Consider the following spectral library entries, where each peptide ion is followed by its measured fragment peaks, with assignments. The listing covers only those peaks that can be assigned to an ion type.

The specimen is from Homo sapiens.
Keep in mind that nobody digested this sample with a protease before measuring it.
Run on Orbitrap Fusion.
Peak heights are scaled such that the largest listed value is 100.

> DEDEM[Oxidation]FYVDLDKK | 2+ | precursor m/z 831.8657
880.479,100.0% (y7+)
1027.549,83.1% (y8+)
618.346,48.9% (y5+)
245.077,41.0% (b2+)
717.413,35.4% (y6+)
275.208,35.3% (y2+)
503.319,28.2% (y4+)
129.102,21.9% (y1-H2O+)
360.104,14.7% (b3+)
489.148,13.3% (b4+)
392.115,13.0% (internal DEM[Oxidation])
1110.580,12.4% (y9-CH4SO+)
217.082,12.2% (a2+)
699.408,11.0% (y6-H2O+)
342.093,10.7% (b3-H2O+)
390.236,10.6% (y3+)
1303.623,10.2% (y10+)
636.183,9.0% (b5+)
539.182,7.8% (internal DEM[Oxidation]F)
147.112,7.7% (y1+)
120.081,5.8% (immonium F)
Confidence: confident

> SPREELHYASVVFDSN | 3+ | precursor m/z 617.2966
1152.542,100.0% (b10-H2O+)
1251.611,71.8% (y11+)
1170.553,68.7% (b10+)
1083.522,54.1% (b9+)
849.421,44.2% (b7+)
1012.479,34.2% (b8+)
1368.703,32.5% (b12+)
1269.620,23.8% (b11+)
1241.625,18.5% (a11+)
133.061,18.2% (y1+)
1630.783,16.7% (b14+)
821.426,12.1% (a7+)
712.362,11.8% (b6+)
120.081,9.1% (immonium F)
220.093,8.5% (y2+)
203.066,7.2% (y2-NH3+)
984.491,5.4% (a8+)
599.279,4.8% (b5+)
1142.557,4.6% (a10+)
263.103,4.3% (internal FD)
317.110,3.6% (y3-H2O+)
110.070,3.1% (immonium H)
1515.751,2.9% (b13+)
1065.503,2.7% (b9-H2O+)
202.082,2.0% (y2-H2O+)
136.076,1.9% (immonium Y)
235.108,1.8% (internal YA)
464.178,1.7% (y4-H2O+)
Confidence: confident

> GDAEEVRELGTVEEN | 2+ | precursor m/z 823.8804
1256.611,100.0% (b12+)
999.477,74.8% (b9+)
1157.542,69.2% (b11+)
244.092,59.4% (b3+)
1228.614,54.6% (a12+)
1385.653,30.5% (b13+)
1139.538,30.2% (b11-H2O+)
133.061,27.0% (y1+)
1357.657,21.8% (a13+)
1046.505,15.1% (y9+)
355.125,14.2% (b4-H2O+)
201.087,13.9% (internal AE)
102.055,10.7% (immonium E)
Confidence: confident